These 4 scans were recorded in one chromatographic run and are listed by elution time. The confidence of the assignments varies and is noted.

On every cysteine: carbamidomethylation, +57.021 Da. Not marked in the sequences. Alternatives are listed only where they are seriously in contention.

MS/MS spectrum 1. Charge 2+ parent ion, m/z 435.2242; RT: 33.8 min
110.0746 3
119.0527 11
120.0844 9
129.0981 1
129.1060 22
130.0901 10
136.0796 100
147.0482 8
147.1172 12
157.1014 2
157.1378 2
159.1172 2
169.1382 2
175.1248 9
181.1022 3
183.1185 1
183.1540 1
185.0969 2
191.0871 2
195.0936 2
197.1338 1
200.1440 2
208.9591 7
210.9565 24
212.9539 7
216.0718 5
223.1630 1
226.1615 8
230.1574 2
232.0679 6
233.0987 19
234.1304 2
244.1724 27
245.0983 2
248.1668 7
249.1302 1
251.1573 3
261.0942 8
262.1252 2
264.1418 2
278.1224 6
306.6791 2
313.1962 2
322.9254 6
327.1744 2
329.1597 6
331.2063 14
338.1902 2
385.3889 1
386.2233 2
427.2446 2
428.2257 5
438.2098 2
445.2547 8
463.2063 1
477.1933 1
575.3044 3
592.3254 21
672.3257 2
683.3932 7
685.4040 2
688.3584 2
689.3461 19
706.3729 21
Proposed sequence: YNFNRR
Confidence: high
Fragment annotation: 445.2547 y3, 592.3254 y4, 706.3729 y5, 575.3044 y4-NH3, 689.3461 y5-NH3

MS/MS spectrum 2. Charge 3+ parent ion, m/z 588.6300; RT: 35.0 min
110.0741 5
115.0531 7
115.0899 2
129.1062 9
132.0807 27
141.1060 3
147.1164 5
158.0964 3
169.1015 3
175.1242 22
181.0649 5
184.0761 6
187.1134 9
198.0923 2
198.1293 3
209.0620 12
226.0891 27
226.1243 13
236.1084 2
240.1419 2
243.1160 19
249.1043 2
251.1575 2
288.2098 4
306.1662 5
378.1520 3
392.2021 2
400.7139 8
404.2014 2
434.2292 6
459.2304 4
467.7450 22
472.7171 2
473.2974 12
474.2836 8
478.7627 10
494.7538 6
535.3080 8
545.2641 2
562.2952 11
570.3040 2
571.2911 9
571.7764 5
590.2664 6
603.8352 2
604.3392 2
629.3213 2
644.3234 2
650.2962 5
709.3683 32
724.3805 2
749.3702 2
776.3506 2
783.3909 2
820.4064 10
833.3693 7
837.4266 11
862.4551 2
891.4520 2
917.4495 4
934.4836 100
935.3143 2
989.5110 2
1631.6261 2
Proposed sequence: (+42.01)-EFLRNQPQFQQMR
Confidence: low
Fragment annotation: 570.3040 b4-H2O, 571.2911 b4-NH3

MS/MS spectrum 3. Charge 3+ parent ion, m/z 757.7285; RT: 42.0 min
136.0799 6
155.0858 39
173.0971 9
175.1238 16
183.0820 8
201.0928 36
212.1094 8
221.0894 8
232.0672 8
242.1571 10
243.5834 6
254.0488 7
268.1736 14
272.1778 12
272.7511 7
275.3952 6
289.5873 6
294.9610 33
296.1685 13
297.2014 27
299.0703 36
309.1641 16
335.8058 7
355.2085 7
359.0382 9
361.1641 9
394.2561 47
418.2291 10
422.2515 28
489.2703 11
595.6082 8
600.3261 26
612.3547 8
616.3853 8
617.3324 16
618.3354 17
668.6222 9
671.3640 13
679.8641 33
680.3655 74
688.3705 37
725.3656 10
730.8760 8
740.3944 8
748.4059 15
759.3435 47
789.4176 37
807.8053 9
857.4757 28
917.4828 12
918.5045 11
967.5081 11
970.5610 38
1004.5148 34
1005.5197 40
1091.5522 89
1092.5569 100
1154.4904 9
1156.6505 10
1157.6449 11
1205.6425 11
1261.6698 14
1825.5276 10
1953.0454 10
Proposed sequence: LFAGRGRPGPGLSSQTAGAAGWR at M+1
Confidence: low
Fragment annotation: 309.1641 y6 2+, 1005.5197 y21 2+

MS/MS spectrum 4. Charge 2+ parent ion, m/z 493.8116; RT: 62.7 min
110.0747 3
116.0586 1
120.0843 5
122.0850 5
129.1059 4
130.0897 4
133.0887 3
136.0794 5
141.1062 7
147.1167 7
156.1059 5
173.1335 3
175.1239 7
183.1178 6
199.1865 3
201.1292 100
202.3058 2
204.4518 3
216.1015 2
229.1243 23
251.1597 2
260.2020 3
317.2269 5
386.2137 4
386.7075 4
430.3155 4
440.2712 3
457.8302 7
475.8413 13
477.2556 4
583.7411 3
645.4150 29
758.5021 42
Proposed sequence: (+42.01)-SVLSKIGLK
Confidence: high
Fragment annotation: 260.2020 y2, 758.5021 y7

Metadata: Sampled organism(s): Homo sapiens. MS/MS fragmentation: HCD.